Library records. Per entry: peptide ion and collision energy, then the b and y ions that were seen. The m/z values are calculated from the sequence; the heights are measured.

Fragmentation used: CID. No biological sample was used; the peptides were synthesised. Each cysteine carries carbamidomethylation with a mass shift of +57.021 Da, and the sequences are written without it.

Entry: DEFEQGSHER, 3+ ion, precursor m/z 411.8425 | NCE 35
175.119, 6 [y1]
221.114, 4 [y3++]
245.077, 150 [b2]
264.630, 4 [y4++]
293.141, 25 [y5++]
304.162, 8 [y2]
357.170, 32 [y6++]
392.145, 22 [b3]
421.691, 84 [y7++]
441.220, 7 [y3]
465.683, 1 [b8++]
495.225, 1000 [y8++]
521.188, 6 [b4]
528.253, 3 [y4]
530.204, 9 [b9++]
559.747, 7 [y9++]
585.274, 10 [y5]
649.246, 2 [b5]
706.268, 1 [b6]
713.333, 4 [y6]
793.300, 1 [b7]

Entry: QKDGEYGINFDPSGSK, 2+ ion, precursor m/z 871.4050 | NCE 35
257.161, 3 [b2]
291.166, 15 [y3]
372.188, 25 [b3]
378.198, 23 [y4]
426.198, 3 [y8++]
429.209, 11 [b4]
446.214, 3 [b8++]
475.251, 1000 [y5]
503.235, 7 [b9++]
511.251, 10 [y10++]
558.252, 15 [b5]
590.278, 85 [y6]
592.783, 6 [y11++]
634.283, 10 [b11++]
657.304, 23 [y12++]
721.315, 28 [b6]
726.326, 25 [b13++]
737.346, 46 [y7]
743.328, 32 [y14++]
754.836, 5 [b14++]
778.337, 14 [b7]
798.352, 90 [b15++]
807.376, 219 [y15++]
851.389, 219 [y8]
891.421, 26 [b8]
964.473, 36 [y9]
1005.464, 14 [b9]
1021.495, 193 [y10]
1152.532, 30 [b10]
1184.558, 164 [y11]
1267.559, 445 [b11]
1313.601, 17 [y12]
1364.612, 3 [b12]
1370.622, 97 [y13]
1451.644, 16 [b13]
1485.649, 74 [y14]
1508.665, 2 [b14]
1595.697, 8 [b15]
1613.744, 5 [y15]

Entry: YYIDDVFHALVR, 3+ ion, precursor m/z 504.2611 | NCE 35
175.119, 1 [y1]
274.187, 2 [y2]
298.187, 6 [y5++]
327.134, 108 [b2]
371.722, 7 [y6++]
387.271, 4 [y3]
421.256, 17 [y7++]
440.218, 13 [b3]
458.309, 9 [y4]
478.769, 35 [y8++]
536.283, 102 [y9++]
555.245, 3 [b4]
562.756, 2 [b9++]
592.825, 1000 [y10++]
595.367, 9 [y5]
619.298, 1 [b10++]
670.272, 6 [b5]
674.356, 114 [y11++]
742.436, 8 [y6]
769.340, 1 [b6]
841.504, 1 [y7]
916.409, 1 [b7]
956.531, 1 [y8]
1071.558, 1 [y9]
1124.505, 1 [b9]

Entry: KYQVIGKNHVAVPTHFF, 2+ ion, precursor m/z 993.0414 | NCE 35
292.166, 12 [b2]
313.155, 11 [y2]
420.224, 4 [b3]
450.214, 70 [y3]
459.248, 4 [y8++]
466.272, 3 [b8++]
519.293, 22 [b4]
551.261, 24 [y4]
584.335, 13 [b10++]
632.377, 61 [b5]
648.314, 546 [y5]
669.388, 21 [b12++]
677.357, 3 [y12++]
689.398, 26 [b6]
747.382, 107 [y6]
768.438, 4 [b14++]
783.433, 12 [y14++]
817.493, 46 [b7]
818.420, 130 [y7]
836.968, 215 [b15++]
847.462, 26 [y15++]
910.502, 403 [b16++]
917.488, 38 [y8]
928.994, 82 [y16++]
931.536, 24 [b8]
1054.547, 38 [y9]
1068.595, 39 [b9]
1167.663, 154 [b10]
1168.590, 114 [y10]
1238.700, 132 [b11]
1296.685, 26 [y11]
1337.769, 1000 [b12]
1353.706, 137 [y12]
1434.822, 12 [b13]
1466.790, 51 [y13]
1535.869, 31 [b14]
1565.859, 18 [y14]
1693.917, 2 [y15]
1856.981, 1 [y16]

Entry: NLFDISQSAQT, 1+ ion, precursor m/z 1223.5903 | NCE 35
375.203, 26 [b3]
406.193, 10 [y4]
490.230, 90 [b4]
534.252, 77 [y5]
603.314, 354 [b5]
621.284, 262 [y6]
690.346, 98 [b6]
734.368, 57 [y7]
818.404, 263 [b7]
849.395, 57 [y8]
905.436, 427 [b8]
976.473, 654 [b9]
996.463, 106 [y9]
1104.532, 1000 [b10]
1109.547, 35 [y10]

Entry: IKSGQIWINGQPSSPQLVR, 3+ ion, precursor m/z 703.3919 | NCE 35
242.186, 19 [b2]
258.169, 22 [y4++]
274.187, 12 [y2]
306.695, 27 [y5++]
314.195, 13 [b6++]
329.218, 9 [b3]
350.211, 8 [y6++]
386.240, 35 [b4]
387.271, 27 [y3]
407.235, 13 [b7++]
442.253, 477 [y8++]
463.777, 21 [b8++]
506.283, 40 [y9++]
514.298, 95 [b5]
515.330, 61 [y4]
520.798, 49 [b9++]
534.793, 49 [y10++]
549.309, 60 [b10++]
591.815, 59 [y11++]
612.383, 187 [y5]
613.338, 423 [b11++]
627.382, 189 [b6]
648.357, 104 [y12++]
699.415, 24 [y6]
705.380, 5 [b13++]
741.397, 122 [y13++]
748.896, 33 [b14++]
786.447, 88 [y7]
797.423, 41 [b15++]
797.939, 41 [y14++]
813.462, 116 [b7]
861.452, 55 [b16++]
861.968, 55 [y15++]
883.500, 1000 [y8]
890.479, 49 [y16++]
917.994, 48 [b17++]
926.546, 156 [b8]
933.995, 112 [y17++]
967.528, 64 [b18++]
998.042, 38 [y18++]
1011.558, 23 [y9]
1040.589, 71 [b9]
1068.580, 32 [y10]
1097.610, 80 [b10]
1182.623, 4 [y11]
1225.669, 194 [b11]
1295.707, 6 [y12]
1322.722, 4 [b12]
1496.786, 3 [b14]
1593.838, 2 [b15]

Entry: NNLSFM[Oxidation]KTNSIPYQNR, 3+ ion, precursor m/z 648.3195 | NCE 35
209.114, 4 [y3++]
229.093, 29 [b2]
289.162, 7 [y2]
339.172, 188 [y5++]
342.177, 49 [b3]
395.714, 34 [y6++]
417.220, 31 [y3]
426.208, 9 [b7++]
429.209, 26 [b4]
439.230, 11 [y7++]
496.251, 5 [y8++]
533.753, 43 [b9++]
546.775, 15 [y9++]
576.278, 46 [b5]
577.269, 141 [b10++]
580.284, 40 [y4]
610.823, 40 [y10++]
633.811, 708 [b11++]
677.337, 1000 [y5]
682.337, 18 [b12++]
684.340, 25 [y11++]
723.313, 30 [b6]
757.875, 43 [y12++]
763.869, 19 [b13++]
790.421, 21 [y6]
801.391, 212 [y13++]
827.898, 17 [b14++]
851.408, 23 [b7]
857.933, 101 [y14++]
877.453, 31 [y7]
952.456, 15 [b8]
991.496, 12 [y8]
1066.499, 10 [b9]
1092.543, 2 [y9]
1153.531, 10 [b10]
1266.615, 66 [b11]